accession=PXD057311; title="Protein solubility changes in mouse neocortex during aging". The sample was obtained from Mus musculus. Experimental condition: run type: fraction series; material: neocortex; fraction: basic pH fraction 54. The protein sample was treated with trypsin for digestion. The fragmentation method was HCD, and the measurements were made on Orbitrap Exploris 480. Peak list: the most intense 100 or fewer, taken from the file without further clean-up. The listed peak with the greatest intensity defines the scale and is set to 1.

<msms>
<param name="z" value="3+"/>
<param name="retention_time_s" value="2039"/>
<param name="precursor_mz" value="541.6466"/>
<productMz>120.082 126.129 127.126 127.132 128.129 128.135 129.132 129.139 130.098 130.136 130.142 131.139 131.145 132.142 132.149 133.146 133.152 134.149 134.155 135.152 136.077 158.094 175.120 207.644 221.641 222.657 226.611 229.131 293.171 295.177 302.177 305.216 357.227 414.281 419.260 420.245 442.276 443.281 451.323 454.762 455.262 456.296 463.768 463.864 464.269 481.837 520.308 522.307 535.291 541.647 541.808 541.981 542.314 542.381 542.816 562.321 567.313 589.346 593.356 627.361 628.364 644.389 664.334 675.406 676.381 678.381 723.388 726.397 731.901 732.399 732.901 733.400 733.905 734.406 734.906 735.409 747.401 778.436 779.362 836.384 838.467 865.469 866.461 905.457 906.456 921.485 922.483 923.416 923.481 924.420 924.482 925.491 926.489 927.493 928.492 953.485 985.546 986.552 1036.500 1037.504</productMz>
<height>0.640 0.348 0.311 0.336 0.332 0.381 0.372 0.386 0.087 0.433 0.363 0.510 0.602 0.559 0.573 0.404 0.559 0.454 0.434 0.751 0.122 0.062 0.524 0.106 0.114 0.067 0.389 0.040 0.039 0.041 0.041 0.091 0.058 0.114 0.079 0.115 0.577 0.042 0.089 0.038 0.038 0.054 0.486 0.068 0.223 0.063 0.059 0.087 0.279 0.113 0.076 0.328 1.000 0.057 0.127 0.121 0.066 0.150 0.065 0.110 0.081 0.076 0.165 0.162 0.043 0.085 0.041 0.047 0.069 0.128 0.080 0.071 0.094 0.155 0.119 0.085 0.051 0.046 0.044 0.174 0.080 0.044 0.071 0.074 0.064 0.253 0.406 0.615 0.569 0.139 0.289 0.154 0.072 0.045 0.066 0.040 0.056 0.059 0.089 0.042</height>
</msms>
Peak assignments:
m/z 135.152: tag reporter
m/z 131.145: tag reporter
m/z 132.149: tag reporter
m/z 132.142: tag reporter
m/z 133.152: tag reporter
m/z 175.120: y1
m/z 131.139: tag reporter
m/z 134.149: tag reporter
m/z 134.155: tag reporter
m/z 130.136: tag reporter
m/z 133.146: tag reporter
m/z 129.139: tag reporter
m/z 128.135: tag reporter
m/z 129.132: tag reporter
m/z 130.142: tag reporter
m/z 126.129: tag reporter
m/z 127.132: tag reporter
m/z 128.129: tag reporter
m/z 127.126: tag reporter
m/z 541.647: parent^3
m/z 627.361: y5-NH3
m/z 305.216: intact tag
m/z 678.381: b4
m/z 628.364: y5-NH3 M+1
m/z 419.260: b1
m/z 644.389: y5
m/z 866.461: b6
m/z 222.657: y3^2
m/z 593.356: a3
m/z 158.094: y1-NH3
m/z 986.552: y9-NH3 M+1
m/z 520.308: b2
m/z 985.546: y9-NH3
m/z 747.401: b5-H2O
Peptide: [TMTpro]-NTTGSTIAEIRR, high, 99%
Precursor mass error: +6.6 ppm | Share of listed intensity explained: 48% | Bonds covered: 7 of 11 | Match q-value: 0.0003 | Protein: Protein kinase C binding protein 1 (Zmynd8, Q80Y82) | Position in protein: 987-998 | Order taken from the database: T3-G4, S5-T6, A8-E9, I10-R11
Looks chimeric with: [TMTpro]-GAELYAR, charge 2, m/z 542.31; its peaks: y4 522.307, b3 562.321, b4 675.406, b5 838.467